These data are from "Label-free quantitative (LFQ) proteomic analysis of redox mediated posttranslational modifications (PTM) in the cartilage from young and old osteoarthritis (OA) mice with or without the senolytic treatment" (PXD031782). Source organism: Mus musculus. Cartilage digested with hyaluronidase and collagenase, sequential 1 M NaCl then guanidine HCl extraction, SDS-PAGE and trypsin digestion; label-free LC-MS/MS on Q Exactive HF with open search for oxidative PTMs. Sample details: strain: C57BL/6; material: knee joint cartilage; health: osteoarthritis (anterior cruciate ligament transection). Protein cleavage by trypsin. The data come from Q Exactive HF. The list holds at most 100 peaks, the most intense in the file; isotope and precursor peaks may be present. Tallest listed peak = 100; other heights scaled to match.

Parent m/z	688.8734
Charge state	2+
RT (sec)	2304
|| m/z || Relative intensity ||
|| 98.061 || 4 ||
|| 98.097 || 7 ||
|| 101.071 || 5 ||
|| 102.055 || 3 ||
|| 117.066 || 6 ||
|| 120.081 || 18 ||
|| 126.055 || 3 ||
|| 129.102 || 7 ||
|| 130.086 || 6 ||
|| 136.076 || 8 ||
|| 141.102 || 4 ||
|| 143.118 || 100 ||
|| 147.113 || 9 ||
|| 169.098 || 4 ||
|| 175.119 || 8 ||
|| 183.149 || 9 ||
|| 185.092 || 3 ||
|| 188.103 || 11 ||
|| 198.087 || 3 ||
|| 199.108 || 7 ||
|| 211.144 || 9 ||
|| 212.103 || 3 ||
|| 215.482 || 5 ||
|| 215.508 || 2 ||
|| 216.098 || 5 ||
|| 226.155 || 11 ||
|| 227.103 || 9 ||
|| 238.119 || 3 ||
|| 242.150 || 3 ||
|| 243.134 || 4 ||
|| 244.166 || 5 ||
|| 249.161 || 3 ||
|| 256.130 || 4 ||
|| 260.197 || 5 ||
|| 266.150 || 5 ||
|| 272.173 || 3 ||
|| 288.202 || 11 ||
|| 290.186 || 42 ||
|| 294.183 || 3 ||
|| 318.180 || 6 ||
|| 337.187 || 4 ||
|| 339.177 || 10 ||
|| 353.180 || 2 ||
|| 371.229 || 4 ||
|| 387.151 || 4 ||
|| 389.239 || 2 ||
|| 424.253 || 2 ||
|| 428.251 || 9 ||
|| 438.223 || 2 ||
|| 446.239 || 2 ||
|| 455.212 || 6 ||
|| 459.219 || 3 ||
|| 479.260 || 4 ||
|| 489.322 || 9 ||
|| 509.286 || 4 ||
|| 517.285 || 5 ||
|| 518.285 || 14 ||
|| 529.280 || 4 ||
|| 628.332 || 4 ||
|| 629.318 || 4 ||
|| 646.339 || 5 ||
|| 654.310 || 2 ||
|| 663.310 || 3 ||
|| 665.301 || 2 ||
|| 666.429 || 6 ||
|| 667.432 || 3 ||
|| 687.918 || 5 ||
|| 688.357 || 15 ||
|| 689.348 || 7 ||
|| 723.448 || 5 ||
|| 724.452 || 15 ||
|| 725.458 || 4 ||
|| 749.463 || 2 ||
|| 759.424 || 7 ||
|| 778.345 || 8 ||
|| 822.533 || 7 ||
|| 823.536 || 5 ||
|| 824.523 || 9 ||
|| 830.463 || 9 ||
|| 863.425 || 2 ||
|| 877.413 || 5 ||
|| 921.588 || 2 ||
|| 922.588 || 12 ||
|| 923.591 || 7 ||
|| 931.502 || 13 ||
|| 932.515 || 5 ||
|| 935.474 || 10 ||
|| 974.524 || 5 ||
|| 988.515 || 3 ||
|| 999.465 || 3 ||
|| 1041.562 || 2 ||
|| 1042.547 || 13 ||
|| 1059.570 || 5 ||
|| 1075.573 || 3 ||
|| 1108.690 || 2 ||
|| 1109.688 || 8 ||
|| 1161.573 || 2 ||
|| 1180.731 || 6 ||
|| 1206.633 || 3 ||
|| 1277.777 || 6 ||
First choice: [Carbamidomethyl]-LFQTALQEEIK
Assignment confidence: strong, 85%
Modified residues: carbamidomethylation on the N-terminus
Calculated mass: 1375.7347 Da
Error: -1.8 ppm
Share of listed intensity explained: 43%
Bond coverage: 10 of 10
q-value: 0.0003
Organism: Mus musculus
Observed mass: 1375.732 Da
Order taken from the database: none
Fragment annotation: imm Q 101.071, imm E 102.055, imm F 120.081, y_1-H2O 129.102, y_1-NH3 130.086, a_1 143.118, y_1 147.113, int(LQ) 242.150, int(EI) 243.134, y_2 260.197, a_2 290.186, b_2 318.180, y_3-H2O 371.229, int(QEE) 387.151, y_3 389.239, b_3 446.239, y_4 518.285, b_4-H2O 529.280, y_5-H2O 628.332, y_5-NH3 629.318, y_5 646.339, y_6 759.424, y_7 830.463, y_8 931.502, b_8 988.515, y_9-H2O 1041.562, y_9-NH3 1042.547, y_9 1059.570, y_10 1206.633